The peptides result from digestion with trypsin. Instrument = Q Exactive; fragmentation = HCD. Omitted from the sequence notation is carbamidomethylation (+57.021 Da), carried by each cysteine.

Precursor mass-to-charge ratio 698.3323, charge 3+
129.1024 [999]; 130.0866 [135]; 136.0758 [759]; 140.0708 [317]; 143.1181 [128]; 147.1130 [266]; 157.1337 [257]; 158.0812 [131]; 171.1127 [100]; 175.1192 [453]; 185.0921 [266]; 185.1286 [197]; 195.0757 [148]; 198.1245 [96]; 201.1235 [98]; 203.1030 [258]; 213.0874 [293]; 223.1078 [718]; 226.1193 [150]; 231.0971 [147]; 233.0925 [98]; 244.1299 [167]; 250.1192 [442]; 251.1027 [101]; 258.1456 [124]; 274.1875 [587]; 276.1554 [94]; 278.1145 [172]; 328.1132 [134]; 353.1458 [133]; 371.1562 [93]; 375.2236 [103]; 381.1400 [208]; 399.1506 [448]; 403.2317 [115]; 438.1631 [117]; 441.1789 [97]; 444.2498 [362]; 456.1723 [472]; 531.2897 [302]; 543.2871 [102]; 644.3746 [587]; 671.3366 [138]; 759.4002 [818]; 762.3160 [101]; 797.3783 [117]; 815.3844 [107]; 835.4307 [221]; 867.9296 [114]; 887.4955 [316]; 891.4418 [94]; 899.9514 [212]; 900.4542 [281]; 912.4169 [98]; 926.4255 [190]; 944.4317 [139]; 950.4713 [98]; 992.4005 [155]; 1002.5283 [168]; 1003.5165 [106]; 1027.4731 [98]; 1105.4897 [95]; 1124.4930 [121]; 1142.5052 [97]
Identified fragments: 175.1192 y1 +R, 274.1875 y2 +V, 403.2317 y3 +E, 531.2897 y4 +Q, 644.3746 y5 +L, 759.4002 y6 +D, 887.4955 y7 +K, 444.2498 y7^2, 1002.5283 y8 +N(+0.98), 231.0971 b2 +ET, 815.3844 b7, 944.4317 b8 +E, 213.0874 b2-H2O, 399.1506 b4-H2O, 797.3783 b7-H2O, 926.4255 b8-H2O, 1027.4731 b9-CH4SO, 203.1030 a2
Matches:
#1 ETEGLREEM(+15.99)N(+0.98)KDLQEVR (very strong)
Elemental formula: C84H141N25O35S
Calculated monoisotopic mass: 2091.9743 Da
Precursor mass error: +0.4 ppm
Bonds covered: 11 of 16